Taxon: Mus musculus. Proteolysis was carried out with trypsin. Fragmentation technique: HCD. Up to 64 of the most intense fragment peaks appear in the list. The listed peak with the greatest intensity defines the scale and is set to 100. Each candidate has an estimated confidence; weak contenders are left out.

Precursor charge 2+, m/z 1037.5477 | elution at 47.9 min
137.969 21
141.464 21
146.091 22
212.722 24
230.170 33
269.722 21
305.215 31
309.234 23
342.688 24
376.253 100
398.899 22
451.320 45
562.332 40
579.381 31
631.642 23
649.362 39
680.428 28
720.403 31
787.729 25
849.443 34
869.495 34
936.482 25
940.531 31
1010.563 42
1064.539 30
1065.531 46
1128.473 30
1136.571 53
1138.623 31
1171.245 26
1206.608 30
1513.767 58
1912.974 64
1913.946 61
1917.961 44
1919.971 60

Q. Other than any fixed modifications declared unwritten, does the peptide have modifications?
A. Yes, record a TMTpro tag on the N-terminus and a TMTpro tag on K15.

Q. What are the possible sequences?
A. [TMTpro]-AWSAESGAAAGMTQK[TMTpro]
Probability: 0.99
Next best: none in contention

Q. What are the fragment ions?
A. 451.320 y1 | 579.381 y2 | 680.428 y3 | 1010.563 y7 | 1138.623 y9 | 376.253 b1 | 562.332 b2 | 649.362 b3 | 720.403 b4 | 849.443 b5 | 936.482 b6 | 1064.539 b8 | 1206.608 b10 | 305.215 intact tag

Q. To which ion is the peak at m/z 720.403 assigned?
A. m/z 720.403 is due to b4, that is, the first 4 residues (AWSA), charge 1+.

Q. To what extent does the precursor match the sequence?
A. The calculated m/z equals 1037.5478; accordingly, the error equals -0.1 ppm.

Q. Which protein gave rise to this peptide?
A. Phosphatidylinositol 4-phosphate 5-kinase type-1 gamma (Pip5k1c, O70161), residues 22 to 36.

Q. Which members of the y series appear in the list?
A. y1, y2, y3, y7 and y9.